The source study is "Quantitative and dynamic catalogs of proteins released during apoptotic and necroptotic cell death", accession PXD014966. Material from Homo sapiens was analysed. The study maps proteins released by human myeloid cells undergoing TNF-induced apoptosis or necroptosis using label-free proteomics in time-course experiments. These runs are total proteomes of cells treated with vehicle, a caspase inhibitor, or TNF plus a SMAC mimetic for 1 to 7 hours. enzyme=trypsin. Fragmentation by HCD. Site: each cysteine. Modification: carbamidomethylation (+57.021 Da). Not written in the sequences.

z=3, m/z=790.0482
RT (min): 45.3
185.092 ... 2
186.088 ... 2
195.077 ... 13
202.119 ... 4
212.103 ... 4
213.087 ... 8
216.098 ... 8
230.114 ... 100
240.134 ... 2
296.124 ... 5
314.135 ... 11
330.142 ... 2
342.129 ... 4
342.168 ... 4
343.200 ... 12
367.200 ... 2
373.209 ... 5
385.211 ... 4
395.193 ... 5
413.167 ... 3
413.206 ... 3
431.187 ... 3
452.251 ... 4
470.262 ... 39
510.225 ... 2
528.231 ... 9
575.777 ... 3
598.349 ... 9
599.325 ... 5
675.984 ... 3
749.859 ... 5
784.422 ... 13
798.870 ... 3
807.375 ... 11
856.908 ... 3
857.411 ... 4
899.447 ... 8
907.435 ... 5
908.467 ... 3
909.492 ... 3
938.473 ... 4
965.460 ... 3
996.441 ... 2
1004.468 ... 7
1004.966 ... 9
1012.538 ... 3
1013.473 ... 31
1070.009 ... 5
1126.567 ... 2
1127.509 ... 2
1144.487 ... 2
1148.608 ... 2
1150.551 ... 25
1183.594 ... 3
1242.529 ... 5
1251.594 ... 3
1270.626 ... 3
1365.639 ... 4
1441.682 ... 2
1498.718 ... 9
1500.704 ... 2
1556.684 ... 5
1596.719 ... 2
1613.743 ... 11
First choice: TQIPDTVN[+0.9840]GGNSGNLDGEKPPEK
Confidence: 99%
Next best: none
Mods: deamidation on N8
Elemental formula: C98H158N28O40
Calculated monoisotopic mass: 2367.1190 Da
Error: +1.6 ppm
Share of listed intensity explained: 74%
Cleavages seen: 16 of 22
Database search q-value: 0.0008
Precursor neutral mass: 2367.123 Da
Residues the ladder does not order: T1-Q2, P4-D5, G10-N11, G17-E18, P21-K23
Peak identities: a2 = 202.119 | b2-H2O = 212.103 | b2-NH3 = 213.087 | b2 = 230.114 | int(PDT-H2O) = 296.124 | int(PDT) = 314.135 | b3 = 343.200 | y3 = 373.209 | int(PDTV) = 413.206 | y4-H2O = 452.251 | y4 = 470.262 | int(PDTVN[+0.9840]) = 528.231 | y5 = 598.349 | y20+++ = 675.984 | y15++ = 749.859 | y7 = 784.422 | y16-NH3++ = 798.870 | y16++ = 807.375 | y17++ = 856.908 | y17++ isotope = 857.411 | y8 = 899.447 | y18++ = 907.435 | y20-H2O++ = 1004.468 | y20-NH3++ = 1004.966 | y9 = 1012.538 | y20++ = 1013.473 | y21++ = 1070.009 | y10 = 1126.567 | y11 = 1183.594 | y12 = 1270.626 | y14 = 1441.682 | y15 = 1498.718 | y16-NH3 = 1596.719 | y16 = 1613.743